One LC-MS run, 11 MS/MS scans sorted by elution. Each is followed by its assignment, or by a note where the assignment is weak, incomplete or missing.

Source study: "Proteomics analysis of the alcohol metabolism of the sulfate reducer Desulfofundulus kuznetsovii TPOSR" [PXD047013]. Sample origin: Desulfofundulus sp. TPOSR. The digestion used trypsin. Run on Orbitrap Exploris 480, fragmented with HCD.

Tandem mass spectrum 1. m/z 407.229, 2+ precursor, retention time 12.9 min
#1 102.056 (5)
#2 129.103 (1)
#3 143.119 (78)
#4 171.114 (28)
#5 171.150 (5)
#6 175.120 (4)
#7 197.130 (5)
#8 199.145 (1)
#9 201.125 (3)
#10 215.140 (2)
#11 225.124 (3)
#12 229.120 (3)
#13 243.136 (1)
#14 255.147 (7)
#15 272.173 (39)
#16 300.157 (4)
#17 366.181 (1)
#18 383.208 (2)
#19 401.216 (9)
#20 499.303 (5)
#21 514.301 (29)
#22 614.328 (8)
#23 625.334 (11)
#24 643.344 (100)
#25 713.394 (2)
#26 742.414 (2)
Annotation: 102.06 [Imm-E] | 143.12 [a2] | 171.11 [b2] | 175.12 [y1] | 201.13 [int. VE-CO] | 215.14 [int. EI-CO] | 225.12 [int. EI-H2O] | 229.12 [int. VE] | 243.14 [int. EI] | 255.15 [y2-NH3] | 272.17 [y2] | 300.16 [b3] | 383.21 [y3-H2O] | 401.22 [y3] | 514.30 [y4] | 625.33 [y5-H2O] | 643.34 [y5] | 742.41 [y6]
What it could be:
  AVEIEPR 99%
Calculated monoisotopic mass: 812.4392 Da
Share of listed intensity explained: 92%
Precursor neutral mass: 812.443 Da

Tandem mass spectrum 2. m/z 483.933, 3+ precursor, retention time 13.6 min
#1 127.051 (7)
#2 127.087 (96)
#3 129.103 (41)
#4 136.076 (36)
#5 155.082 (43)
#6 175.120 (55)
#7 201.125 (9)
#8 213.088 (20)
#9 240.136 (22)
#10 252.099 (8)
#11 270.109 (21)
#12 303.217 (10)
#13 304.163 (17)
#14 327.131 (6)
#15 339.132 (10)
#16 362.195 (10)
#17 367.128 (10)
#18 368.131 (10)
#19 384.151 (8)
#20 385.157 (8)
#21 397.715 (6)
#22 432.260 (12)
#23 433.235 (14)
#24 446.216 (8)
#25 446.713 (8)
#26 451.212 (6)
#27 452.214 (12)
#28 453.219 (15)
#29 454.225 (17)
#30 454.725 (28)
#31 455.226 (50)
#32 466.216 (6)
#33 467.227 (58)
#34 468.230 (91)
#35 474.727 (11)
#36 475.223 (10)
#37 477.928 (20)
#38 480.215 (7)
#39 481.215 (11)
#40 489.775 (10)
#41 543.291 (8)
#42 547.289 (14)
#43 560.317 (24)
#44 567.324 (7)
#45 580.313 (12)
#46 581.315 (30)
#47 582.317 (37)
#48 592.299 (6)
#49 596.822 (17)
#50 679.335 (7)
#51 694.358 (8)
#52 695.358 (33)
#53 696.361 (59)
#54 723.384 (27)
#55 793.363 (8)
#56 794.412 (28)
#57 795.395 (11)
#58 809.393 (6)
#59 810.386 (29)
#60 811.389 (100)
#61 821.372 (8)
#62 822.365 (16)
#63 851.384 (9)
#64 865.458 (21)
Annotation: 136.08 [Imm-Y] | 175.12 [y1] | 240.14 [b2-H2O] | 303.22 [y2] | 362.20 [y5 2+] | 397.72 [y6 2+] | 432.26 [y3] | 433.24 [y7 2+] | 477.93 [p-H2O 3+] | 489.78 [y8 2+] | 543.29 [y4-NH3] | 547.29 [y9 2+] | 560.32 [y4] | 596.82 [y10 2+] | 723.38 [y5] | 865.46 [y7]
What it could be:
  EKVDIAAYQEKR 99%
Calculated monoisotopic mass: 1448.7623 Da
Share of listed intensity explained: 22%
Precursor neutral mass: 1448.777 Da

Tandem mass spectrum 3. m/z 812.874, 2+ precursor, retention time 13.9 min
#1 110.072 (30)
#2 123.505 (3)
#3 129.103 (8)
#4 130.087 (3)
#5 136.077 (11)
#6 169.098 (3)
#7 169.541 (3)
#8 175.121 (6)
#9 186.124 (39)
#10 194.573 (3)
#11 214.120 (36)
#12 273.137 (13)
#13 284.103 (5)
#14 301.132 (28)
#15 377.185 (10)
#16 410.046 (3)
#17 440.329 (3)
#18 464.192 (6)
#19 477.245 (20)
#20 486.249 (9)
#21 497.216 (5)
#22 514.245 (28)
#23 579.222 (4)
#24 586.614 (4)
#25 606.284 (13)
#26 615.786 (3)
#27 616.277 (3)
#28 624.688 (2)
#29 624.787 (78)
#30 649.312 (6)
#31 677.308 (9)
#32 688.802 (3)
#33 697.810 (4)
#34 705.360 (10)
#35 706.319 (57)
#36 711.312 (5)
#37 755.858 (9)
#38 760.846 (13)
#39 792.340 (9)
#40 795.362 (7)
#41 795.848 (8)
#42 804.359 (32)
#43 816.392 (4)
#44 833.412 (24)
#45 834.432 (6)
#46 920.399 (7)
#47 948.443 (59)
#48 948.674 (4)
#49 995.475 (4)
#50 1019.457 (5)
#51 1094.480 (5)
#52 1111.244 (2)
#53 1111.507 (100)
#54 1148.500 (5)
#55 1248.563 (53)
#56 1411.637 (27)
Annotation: 110.07 [Imm-H] | 136.08 [Imm-Y] | 175.12 [y1] | 186.12 [a2] | 214.12 [b2] | 273.14 [int. YH-CO] | 301.13 [int. YH] | 377.19 [b3] | 464.19 [int. YHY] | 477.25 [y4] | 486.25 [a4] | 497.22 [b4-NH3] | 514.25 [b4] | 579.22 [int. YHYD] | 606.28 [y5] | 615.79 [y10-H2O 2+] | 616.28 [y10-NH3 2+] | 624.79 [y10 2+] | 649.31 [a5] | 677.31 [b5] | 697.81 [y11-NH3 2+] | 705.36 [y6] | 706.32 [y11 2+] | 755.86 [y12 2+] | 792.34 [b6] | 804.36 [p-NH3 2+] | 816.39 [y7-NH3] | 833.41 [y7] | 920.40 [b7] | 948.44 [y8] | 1019.46 [b8] | 1094.48 [y9-NH3] | 1111.51 [y9] | 1148.50 [b9] | 1248.56 [y10] | 1411.64 [y11]
What it could be:
  NVYHYDQVESTNR 99%
Calculated monoisotopic mass: 1623.7277 Da
Share of listed intensity explained: 89%
Precursor neutral mass: 1623.733 Da

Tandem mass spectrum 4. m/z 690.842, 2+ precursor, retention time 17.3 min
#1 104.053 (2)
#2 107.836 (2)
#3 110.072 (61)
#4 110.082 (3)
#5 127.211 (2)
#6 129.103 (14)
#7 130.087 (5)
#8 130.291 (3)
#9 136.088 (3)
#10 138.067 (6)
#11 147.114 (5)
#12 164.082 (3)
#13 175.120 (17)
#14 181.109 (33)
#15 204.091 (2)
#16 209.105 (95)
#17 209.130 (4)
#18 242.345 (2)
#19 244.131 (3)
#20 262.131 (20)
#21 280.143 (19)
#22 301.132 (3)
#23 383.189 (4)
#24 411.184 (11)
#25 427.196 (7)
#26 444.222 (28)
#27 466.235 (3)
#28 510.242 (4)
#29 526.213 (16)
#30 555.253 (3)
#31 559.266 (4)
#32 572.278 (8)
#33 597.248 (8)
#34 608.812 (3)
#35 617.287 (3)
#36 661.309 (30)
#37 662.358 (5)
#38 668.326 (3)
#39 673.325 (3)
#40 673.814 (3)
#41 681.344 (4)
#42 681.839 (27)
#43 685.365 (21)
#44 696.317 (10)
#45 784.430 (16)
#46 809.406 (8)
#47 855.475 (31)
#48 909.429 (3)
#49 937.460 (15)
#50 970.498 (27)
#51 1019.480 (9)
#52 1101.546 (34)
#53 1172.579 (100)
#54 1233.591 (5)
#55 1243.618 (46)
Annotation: 104.05 [Imm-M] | 110.07 [Imm-H] | 175.12 [y1] | 181.11 [a2] | 209.11 [b2] | 262.13 [b3-H2O] | 280.14 [b3] | 383.19 [a4] | 411.18 [b4] | 427.20 [y4-NH3] | 444.22 [y4] | 526.21 [b5] | 555.25 [y5-NH3] | 572.28 [y5] | 597.25 [b6] | 668.33 [a7] | 681.84 [p-H2O 2+] | 685.37 [y6] | 696.32 [b7] | 784.43 [y7] | 809.41 [b8] | 855.48 [y8] | 937.46 [b9] | 970.50 [y9] | 1101.55 [y10] | 1172.58 [y11] | 1243.62 [y12]
What it could be:
  HAAMDAVLQPGDR 99%
Calculated monoisotopic mass: 1379.6616 Da
Share of listed intensity explained: 83%
Precursor neutral mass: 1379.669 Da

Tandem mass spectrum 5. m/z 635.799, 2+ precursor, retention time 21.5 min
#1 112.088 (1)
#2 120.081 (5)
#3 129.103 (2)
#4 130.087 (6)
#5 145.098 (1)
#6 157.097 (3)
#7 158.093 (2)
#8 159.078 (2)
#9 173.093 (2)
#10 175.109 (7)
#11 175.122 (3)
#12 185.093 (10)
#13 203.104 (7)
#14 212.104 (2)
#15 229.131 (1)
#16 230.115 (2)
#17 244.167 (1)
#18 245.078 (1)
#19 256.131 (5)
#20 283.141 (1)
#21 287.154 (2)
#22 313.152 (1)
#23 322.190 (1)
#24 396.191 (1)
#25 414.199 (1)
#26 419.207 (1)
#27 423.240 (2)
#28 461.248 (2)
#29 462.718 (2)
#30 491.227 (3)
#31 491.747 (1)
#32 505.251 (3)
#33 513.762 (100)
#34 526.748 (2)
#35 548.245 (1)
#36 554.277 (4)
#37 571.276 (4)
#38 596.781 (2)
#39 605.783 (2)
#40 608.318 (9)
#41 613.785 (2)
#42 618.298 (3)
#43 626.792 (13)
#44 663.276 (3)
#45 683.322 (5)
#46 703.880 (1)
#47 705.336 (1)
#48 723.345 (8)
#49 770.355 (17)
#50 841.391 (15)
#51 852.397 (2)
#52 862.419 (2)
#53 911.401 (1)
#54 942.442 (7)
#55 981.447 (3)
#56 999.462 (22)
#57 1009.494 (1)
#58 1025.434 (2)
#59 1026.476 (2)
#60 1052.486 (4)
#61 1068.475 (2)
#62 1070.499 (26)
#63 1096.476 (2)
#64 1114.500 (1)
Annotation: 112.09 [Imm-R-NH3] | 120.08 [Imm-F] | 158.09 [y1-NH3] | 175.12 [y1] | 229.13 [y2-NH3] | 245.08 [b2] | 419.21 [int. DFR] | 461.25 [y4] | 505.25 [y8-NH3 2+] | 513.76 [y8 2+] | 548.25 [b4] | 571.28 [y9 2+] | 608.32 [y5] | 626.79 [p-H2O 2+] | 663.28 [b5] | 705.34 [y6-H2O] | 723.35 [y6] | 862.42 [y7-NH3] | 911.40 [b7] | 1009.49 [y8-NH3] | 1025.43 [b8] | 1068.48 [a9] | 1096.48 [b9]
What it could be:
  EDFRDFTNAR 99%
Calculated monoisotopic mass: 1269.5738 Da
Share of listed intensity explained: 48%
Precursor neutral mass: 1269.583 Da

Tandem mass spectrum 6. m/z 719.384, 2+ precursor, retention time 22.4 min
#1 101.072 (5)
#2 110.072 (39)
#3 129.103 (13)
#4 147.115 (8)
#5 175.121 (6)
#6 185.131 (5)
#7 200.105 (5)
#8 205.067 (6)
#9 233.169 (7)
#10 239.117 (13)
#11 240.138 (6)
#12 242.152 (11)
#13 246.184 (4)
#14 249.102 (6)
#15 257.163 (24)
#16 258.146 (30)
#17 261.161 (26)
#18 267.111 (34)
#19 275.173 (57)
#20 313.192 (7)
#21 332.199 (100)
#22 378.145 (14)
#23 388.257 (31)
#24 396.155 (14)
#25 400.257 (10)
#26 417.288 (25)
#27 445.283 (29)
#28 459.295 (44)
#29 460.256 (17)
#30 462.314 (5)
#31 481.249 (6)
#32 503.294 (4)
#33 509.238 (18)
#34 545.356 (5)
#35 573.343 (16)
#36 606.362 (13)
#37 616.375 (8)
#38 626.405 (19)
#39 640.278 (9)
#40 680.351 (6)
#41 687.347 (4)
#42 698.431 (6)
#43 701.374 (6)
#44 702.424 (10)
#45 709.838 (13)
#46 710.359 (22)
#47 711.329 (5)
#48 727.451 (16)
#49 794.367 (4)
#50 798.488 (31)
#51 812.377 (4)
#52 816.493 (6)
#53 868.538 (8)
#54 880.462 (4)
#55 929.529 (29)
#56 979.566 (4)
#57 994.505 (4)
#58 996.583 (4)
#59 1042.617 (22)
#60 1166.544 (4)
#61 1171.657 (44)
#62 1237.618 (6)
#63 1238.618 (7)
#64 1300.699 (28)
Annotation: 110.07 [Imm-H] | 175.12 [y1] | 239.12 [a2] | 249.10 [b2-H2O] | 257.16 [y2-NH3] | 267.11 [b2] | 378.15 [b3-H2O] | 396.16 [b3] | 509.24 [b4] | 626.41 [y6] | 640.28 [b5] | 727.45 [y7] | 798.49 [y8] | 929.53 [y9] | 1042.62 [y10] | 1171.66 [y11] | 1300.70 [y12]
What it could be:
  HEELMATPVGVVR 99%
Calculated monoisotopic mass: 1436.7446 Da
Share of listed intensity explained: 37%
Precursor neutral mass: 1436.753 Da

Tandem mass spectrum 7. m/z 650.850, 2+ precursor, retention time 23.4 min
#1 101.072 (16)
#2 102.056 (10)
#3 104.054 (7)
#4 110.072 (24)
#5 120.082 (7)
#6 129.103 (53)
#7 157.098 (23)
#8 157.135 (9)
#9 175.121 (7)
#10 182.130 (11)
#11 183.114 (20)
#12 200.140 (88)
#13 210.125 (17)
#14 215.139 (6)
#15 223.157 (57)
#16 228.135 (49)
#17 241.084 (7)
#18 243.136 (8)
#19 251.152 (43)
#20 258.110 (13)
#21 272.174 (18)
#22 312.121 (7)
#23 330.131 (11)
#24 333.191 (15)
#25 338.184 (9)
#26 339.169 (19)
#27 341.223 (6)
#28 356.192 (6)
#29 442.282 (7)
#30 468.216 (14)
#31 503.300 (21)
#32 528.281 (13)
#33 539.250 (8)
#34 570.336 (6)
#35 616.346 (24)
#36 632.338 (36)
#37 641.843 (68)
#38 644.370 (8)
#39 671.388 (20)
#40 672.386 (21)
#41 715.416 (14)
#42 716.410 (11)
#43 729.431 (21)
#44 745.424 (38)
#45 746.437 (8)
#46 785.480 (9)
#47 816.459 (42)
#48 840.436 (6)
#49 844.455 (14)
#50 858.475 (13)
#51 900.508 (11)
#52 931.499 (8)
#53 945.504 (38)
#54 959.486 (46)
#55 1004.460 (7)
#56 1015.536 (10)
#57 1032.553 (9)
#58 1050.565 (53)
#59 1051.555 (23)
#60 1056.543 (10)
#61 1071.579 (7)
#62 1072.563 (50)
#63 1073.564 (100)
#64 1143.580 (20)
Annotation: 101.07 [a1] | 102.06 [Imm-E] | 175.12 [y1] | 200.14 [a2] | 210.13 [b2-H2O] | 215.14 [int. LE-CO] | 228.14 [b2] | 243.14 [int. LE] | 258.11 [int. QE] | 333.19 [y3] | 338.18 [b3-H2O] | 339.17 [b3-NH3] | 356.19 [b3] | 468.22 [b4-NH3] | 503.30 [y5] | 528.28 [y10-H2O 2+] | 539.25 [b5-NH3] | 632.34 [y6] | 641.84 [p-H2O 2+] | 745.42 [y7] | 816.46 [y8] | 945.50 [y9] | 1056.54 [y10-NH3] | 1073.56 [y10]
What it could be:
  QVQEALEAVASR 99%
Calculated monoisotopic mass: 1299.6783 Da
Share of listed intensity explained: 47%
Precursor neutral mass: 1299.685 Da

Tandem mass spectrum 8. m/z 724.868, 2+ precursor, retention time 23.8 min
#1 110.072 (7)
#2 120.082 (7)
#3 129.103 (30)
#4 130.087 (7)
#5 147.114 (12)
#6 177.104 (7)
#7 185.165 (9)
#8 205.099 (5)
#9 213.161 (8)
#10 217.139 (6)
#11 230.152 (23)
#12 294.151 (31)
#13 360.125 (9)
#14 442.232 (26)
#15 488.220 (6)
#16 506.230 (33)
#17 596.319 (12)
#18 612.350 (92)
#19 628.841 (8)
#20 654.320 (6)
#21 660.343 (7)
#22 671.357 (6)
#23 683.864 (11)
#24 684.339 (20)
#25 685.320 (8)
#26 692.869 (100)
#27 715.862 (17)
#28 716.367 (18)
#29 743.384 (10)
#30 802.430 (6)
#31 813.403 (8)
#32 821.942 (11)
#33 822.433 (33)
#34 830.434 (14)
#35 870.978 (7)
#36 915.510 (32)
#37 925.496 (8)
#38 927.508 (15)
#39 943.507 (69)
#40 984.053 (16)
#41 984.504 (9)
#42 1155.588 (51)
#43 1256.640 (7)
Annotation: 120.08 [Imm-F] | 129.10 [y1-H2O] | 130.09 [y1-NH3] | 147.11 [y1] | 230.15 [y2-CH4SO] | 294.15 [y2] | 360.13 [int. PDM(+15.99)] | 442.23 [y4-CH4SO] | 488.22 [y4-H2O] | 506.23 [y4] | 596.32 [b5] | 660.34 [y11 2+] | 692.87 [p-CH4SO 2+] | 715.86 [p-H2O 2+] | 716.37 [p-H2O 2+ isotope] | 743.38 [b6] | 813.40 [b7-NH3] | 915.51 [a8] | 925.50 [b8-H2O] | 943.51 [b8] | 1155.59 [b10]
What it could be:
  ERNPVFSLPDM(+15.99)K 99%
Calculated monoisotopic mass: 1447.7130 Da
Share of listed intensity explained: 63%
Precursor neutral mass: 1447.721 Da

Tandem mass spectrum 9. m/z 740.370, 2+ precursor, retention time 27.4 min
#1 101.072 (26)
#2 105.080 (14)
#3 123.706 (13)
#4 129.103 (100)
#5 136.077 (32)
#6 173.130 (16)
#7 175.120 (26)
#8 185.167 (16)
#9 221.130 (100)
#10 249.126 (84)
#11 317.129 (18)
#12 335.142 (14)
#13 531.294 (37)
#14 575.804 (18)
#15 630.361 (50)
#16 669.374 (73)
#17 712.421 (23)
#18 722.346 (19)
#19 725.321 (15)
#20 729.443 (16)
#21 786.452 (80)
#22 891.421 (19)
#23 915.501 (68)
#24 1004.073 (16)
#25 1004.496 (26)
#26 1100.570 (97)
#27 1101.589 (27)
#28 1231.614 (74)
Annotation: 101.07 [Imm-Q] | 175.12 [y1] | 221.13 [a2] | 249.13 [b2] | 317.13 [int. MGQ] | 531.29 [y4] | 630.36 [y5] | 786.45 [y7] | 915.50 [y8] | 1100.57 [y10] | 1231.61 [y11]
What it could be:
  TFMGQEGVVNIER 99%
Calculated monoisotopic mass: 1478.7188 Da
Share of listed intensity explained: 59%
Precursor neutral mass: 1478.725 Da

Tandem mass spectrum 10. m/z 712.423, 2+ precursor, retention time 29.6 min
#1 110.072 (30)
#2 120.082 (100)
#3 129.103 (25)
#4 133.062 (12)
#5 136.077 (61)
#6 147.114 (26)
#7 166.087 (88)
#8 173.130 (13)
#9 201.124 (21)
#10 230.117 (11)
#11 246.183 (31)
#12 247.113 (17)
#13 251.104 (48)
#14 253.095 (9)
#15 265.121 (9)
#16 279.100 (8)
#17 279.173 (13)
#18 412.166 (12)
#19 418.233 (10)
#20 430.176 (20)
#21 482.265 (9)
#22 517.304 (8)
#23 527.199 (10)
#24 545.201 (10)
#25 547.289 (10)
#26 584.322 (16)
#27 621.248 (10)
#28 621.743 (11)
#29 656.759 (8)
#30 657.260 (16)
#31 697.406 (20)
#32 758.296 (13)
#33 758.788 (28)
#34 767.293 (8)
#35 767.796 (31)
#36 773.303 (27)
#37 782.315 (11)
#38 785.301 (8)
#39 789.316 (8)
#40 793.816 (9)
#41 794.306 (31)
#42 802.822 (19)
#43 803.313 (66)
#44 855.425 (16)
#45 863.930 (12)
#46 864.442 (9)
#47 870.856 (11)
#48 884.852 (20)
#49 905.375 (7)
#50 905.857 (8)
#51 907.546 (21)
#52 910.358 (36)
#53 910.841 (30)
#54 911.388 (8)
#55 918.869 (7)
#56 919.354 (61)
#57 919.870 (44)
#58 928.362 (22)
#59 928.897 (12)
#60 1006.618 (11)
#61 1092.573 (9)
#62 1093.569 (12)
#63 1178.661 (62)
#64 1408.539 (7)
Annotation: 129.10 [y1-H2O] | 147.11 [y1] | 246.18 [y2] | 418.23 [y4] | 517.30 [y5] | 584.32 [b5] | 697.41 [b6] | 907.55 [b8] | 1006.62 [b9] | 1178.66 [b11]
What it could be:
  NVRVDIPLVGDVK 90%
Calculated monoisotopic mass: 1422.8195 Da
Share of listed intensity explained: 17%
Precursor neutral mass: 1422.831 Da

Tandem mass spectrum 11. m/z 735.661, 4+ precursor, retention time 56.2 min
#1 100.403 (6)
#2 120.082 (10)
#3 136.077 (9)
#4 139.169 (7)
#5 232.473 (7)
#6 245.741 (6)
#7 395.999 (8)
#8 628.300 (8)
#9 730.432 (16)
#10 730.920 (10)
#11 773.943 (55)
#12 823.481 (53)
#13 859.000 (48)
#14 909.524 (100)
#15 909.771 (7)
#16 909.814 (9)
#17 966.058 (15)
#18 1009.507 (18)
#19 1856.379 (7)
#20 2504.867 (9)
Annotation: 120.08 [Imm-F] | 136.08 [Imm-Y] | 730.43 [y12 2+] | 773.94 [y13 2+] | 823.48 [y14 2+] | 859.00 [y15 2+] | 909.52 [y16 2+] | 966.06 [y17 2+] | 1009.51 [b9]
What it could be:
  LFKEAYEGAITAVSYAEILLNQAIRR 60%
  another sequence or form 40%
Precursor neutral mass: 2938.615 Da